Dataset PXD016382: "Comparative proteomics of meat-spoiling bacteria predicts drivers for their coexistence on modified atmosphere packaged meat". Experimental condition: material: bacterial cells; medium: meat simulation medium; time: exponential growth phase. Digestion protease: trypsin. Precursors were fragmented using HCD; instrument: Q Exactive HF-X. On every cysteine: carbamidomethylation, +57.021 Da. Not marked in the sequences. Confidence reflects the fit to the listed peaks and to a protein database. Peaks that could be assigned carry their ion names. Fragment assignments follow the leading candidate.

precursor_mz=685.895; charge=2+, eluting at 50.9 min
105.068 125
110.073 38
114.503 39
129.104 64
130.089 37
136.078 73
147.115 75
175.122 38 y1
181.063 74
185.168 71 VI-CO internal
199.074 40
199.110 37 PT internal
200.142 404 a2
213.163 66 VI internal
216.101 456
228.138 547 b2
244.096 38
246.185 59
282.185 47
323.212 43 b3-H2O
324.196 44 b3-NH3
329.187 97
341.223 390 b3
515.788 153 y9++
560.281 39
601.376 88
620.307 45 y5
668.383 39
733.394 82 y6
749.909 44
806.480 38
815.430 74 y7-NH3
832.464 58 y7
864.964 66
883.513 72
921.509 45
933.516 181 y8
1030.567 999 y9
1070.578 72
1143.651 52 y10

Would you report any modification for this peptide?
No, none.

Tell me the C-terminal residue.
Arginine, symbol R.

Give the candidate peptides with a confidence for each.
1. NLIPTVIEQTSR (0.99)

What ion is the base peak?
m/z 1030.567, ion y9, the last 9 residues (PTVIEQTSR), charge 1+.

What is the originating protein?
ATP-dependent Clp protease proteolytic subunit (clpP, A0A1D2LGV8, Brochothrix thermosphacta), residues 2 to 13.